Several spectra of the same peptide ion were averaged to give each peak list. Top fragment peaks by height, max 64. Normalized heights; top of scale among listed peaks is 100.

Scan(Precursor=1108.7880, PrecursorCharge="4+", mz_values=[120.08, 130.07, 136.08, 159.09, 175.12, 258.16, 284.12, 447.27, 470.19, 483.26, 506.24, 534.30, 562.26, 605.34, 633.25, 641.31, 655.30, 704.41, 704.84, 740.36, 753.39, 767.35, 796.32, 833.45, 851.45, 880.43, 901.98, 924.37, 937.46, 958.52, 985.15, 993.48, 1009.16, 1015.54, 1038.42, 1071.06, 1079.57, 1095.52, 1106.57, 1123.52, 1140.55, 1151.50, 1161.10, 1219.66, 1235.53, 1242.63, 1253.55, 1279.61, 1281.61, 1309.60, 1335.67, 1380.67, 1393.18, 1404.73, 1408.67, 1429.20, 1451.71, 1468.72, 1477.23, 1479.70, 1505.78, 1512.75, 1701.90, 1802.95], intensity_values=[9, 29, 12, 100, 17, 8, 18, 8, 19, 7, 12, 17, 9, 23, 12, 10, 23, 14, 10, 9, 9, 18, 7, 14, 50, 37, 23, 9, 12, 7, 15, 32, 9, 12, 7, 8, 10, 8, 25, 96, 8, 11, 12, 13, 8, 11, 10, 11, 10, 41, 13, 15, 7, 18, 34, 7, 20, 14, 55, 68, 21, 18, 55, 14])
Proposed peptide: ARYDNFIGGEWVAPADGEYYQNLTPVTGQLLC(cam)EVASSGKR
Confidence: 99%
Formula: C196H295N53O63S | Monoisotopic mass: 4431.1230 Da | From protein: Aldehyde dehydrogenase B (aldB, P37685) | Protein's organism: Escherichia coli | Stretches of unproven order: A1-D4, N5-F6, G9-E10, P14-A15, G17-E18, P25-V26, G28-Q29, S37-K39
Ion assignments: imm F = 120.08, imm Y = 136.08, imm W = 159.09, y1 = 175.12, internal-PAD = 284.12, y4 = 447.27, internal-PADGE = 470.19, internal-PVTGQ = 483.26, b4 = 506.24, y5 = 534.30, b10++ = 562.26, y6 = 605.34, internal-PADGEY = 633.25, b11++ = 655.30, y7 = 704.41, b12++ = 704.84, b13++ = 740.36, y14++ = 753.39, b6 = 767.35, y8 = 833.45, y16++ = 851.45, b7 = 880.43, y17++ = 901.98, b8 = 937.46, y18++ = 958.52, y27+++ = 985.15, y9 = 993.48, y19++ = 1015.54, y20-NH3++ = 1071.06, y20++ = 1079.57, a10 = 1095.52, y10 = 1106.57, b10 = 1123.52, y21++ = 1161.10, y11 = 1219.66, y22++ = 1242.63, a11 = 1281.61, b11 = 1309.60, y24++ = 1335.67, a12 = 1380.67, y25++ = 1393.18, y13 = 1404.73, b12 = 1408.67, a13 = 1451.71, y27-NH3++ = 1468.72, y27++ = 1477.23, b13 = 1479.70, y14 = 1505.78, y28++ = 1512.75, y16 = 1701.90, y17 = 1802.95

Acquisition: The biological material was derived from Escherichia coli. The data were collected using HCD fragmentation.